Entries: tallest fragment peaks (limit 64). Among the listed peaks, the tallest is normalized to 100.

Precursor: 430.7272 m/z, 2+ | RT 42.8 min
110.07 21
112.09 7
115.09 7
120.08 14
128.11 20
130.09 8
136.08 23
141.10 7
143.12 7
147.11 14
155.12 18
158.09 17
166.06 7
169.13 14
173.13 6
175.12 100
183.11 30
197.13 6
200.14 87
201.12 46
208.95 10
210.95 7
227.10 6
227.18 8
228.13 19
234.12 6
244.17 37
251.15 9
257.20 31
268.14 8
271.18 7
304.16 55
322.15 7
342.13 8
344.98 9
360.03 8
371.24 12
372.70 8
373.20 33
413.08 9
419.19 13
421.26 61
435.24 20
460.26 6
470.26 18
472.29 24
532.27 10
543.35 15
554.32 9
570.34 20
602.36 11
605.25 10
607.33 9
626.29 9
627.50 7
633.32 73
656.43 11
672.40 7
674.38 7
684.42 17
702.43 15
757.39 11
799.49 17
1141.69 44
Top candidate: NLTLDER
Probability correct: 0.95
Molecular formula: C35H61N11O14
Calculated monoisotopic mass: 859.4399 Da
Share of listed intensity explained: 32%
Bonds covered: 5 of 6
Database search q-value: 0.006
From protein: Male fertility factor kl5 (kl-5, Q5LJN5)
Organism: Drosophila melanogaster
Neutral mass: 859.440 Da
Ions assigned: imm. R-NH3 (112.09), y1-NH3 (158.09), y1 (175.12), a2 (200.14), b2 (228.13), y2 (304.16), y3 (419.19), y4 (532.27), y5 (633.32)

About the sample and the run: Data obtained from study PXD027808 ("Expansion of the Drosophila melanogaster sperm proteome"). Organism(s): Drosophila melanogaster. Proteomic analysis of sperm isolated from seminal vesicles of Drosophila melanogaster males to expand the sperm proteome. Sperm came from 7-day-old virgin and mated males, about 300 males pooled per replicate, with two biological replicates per condition planned. Sample conditions: strain: w1118; material: sperm from seminal vesicles; time: 7 days old; medium: cornmeal medium. Peptides were generated by digestion with trypsin. Spectra were acquired on Q Exactive.